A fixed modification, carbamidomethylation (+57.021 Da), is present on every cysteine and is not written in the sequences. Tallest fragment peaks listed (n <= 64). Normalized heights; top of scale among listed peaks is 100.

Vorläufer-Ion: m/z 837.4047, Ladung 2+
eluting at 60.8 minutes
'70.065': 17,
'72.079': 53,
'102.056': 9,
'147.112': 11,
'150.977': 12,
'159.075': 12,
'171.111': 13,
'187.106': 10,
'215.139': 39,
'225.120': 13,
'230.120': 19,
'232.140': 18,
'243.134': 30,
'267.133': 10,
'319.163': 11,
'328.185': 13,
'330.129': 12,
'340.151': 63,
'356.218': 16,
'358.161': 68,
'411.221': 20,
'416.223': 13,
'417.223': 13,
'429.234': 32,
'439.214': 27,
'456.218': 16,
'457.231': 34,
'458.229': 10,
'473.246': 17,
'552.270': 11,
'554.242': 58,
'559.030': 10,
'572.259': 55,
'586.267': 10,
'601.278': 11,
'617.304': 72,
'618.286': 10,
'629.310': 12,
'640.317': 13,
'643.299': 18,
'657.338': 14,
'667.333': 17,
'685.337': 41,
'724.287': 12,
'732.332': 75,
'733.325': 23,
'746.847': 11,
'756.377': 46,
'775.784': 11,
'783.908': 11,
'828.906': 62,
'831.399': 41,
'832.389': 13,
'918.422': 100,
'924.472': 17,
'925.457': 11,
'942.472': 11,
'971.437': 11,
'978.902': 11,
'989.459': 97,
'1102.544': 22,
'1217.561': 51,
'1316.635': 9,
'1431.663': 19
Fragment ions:
232.140: y2
416.223: y4
473.246: y5
617.304: y7
732.332: y8
831.399: y9
918.422: y10
989.459: y11
1102.544: y12
1217.561: y13
1316.635: y14
1431.663: y15
243.134: b2
358.161: b3
457.231: b4
572.259: b5
685.337: b6
756.377: b7
942.472: b9
456.218: y5-17
971.437: y11-18
225.120: b2-18
340.151: b3-18
439.214: b4-18
554.242: b5-18
667.333: b6-18
924.472: b9-18
102.056: a1
215.139: a2
429.234: a4
828.906: p-17^2
159.075: AS internal
187.106: SV internal
328.185: LDV internal
330.129: DVD internal
70.065: imm P
72.079: imm V
Assignment: ELDVDLASVDGSGPSGR (confidence 99%)
Modifications: none
Bonds covered: 12 of 16
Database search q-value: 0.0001
Protein match: 2-oxo acid dehydrogenase subunit E2 (pdhC, I3R8Q8)
Location: 125-141
Measured neutral mass: 1672.795 Da
Order not fixed by the main ion series: E1-L2, G11-S12, P14-S15, G16-R17

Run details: Sample species: Haloferax mediterranei ATCC 33500. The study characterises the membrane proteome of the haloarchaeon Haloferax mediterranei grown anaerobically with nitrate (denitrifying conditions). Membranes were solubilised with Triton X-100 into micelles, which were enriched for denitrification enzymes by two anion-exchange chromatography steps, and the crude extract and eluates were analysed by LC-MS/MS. The sample: strain: R-4 (ATCC 33500); material: membrane fraction (detergent micelles); genotype: wild type; treatment: anaerobic with 50 mM nitrate (denitrifying); time: 6 days anaerobic incubation; medium: 20% salt water with 0.5% yeast extract; extract: Triton X-100 solubilised membrane proteins; method: reversed-phase peptide LC, positive ESI QTOF, Auto MS/MS. The digestion used trypsin. The fragments were produced by CID.